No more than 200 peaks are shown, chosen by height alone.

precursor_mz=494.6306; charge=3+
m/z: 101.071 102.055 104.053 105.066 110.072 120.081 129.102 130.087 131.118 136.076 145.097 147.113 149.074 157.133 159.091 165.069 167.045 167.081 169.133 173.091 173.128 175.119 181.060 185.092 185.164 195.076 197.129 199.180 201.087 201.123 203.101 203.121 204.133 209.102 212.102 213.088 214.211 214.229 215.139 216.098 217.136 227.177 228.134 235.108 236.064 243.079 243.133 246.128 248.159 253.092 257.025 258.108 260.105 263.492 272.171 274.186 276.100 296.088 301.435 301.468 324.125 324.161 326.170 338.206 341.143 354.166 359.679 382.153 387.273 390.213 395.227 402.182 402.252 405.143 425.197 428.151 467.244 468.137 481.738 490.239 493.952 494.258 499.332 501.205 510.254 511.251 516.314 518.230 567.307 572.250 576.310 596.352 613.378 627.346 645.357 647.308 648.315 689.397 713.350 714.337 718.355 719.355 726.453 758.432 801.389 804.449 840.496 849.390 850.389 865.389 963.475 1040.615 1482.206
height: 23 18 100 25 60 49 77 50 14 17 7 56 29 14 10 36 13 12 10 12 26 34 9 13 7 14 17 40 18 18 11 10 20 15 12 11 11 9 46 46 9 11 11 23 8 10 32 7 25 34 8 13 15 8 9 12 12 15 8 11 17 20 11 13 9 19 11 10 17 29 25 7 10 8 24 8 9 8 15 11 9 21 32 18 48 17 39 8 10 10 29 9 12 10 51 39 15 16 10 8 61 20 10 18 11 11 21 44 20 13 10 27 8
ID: SQIISLNLNPVRK 0.90
Molecular formula: C65H116N20O19 | Monoisotopic mass: 1480.8726 Da | Precursor error: -1.7 ppm | Matched intensity: 16% | Cleavages seen: 7 of 12 | Residues whose order the peaks leave open: S1-Q2, S5-L6, P10-R12
Ion assignments: imm(Q) at 101.071; y1-18 at 129.102; y1-17 at 130.087; y1 at 147.113; b2 at 216.098; y4 at 499.332; y5-17 at 596.352; y5 at 613.378; y6 at 726.453; y7 at 840.496; y9 at 1040.615
Probable second peptide in the scan: M(ox)QELLMAHDFTK, 3+, precursor 493.90. Ions: y2 at 248.159; b2 at 276.100; y3 at 395.227; b3 at 405.143; y4 at 510.254; y5 at 647.308; y7 at 849.390

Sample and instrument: The sample under study is from Sus scrofa domesticus. Protein cleavage by trypsin. These are HCD spectra acquired on Q Exactive HF.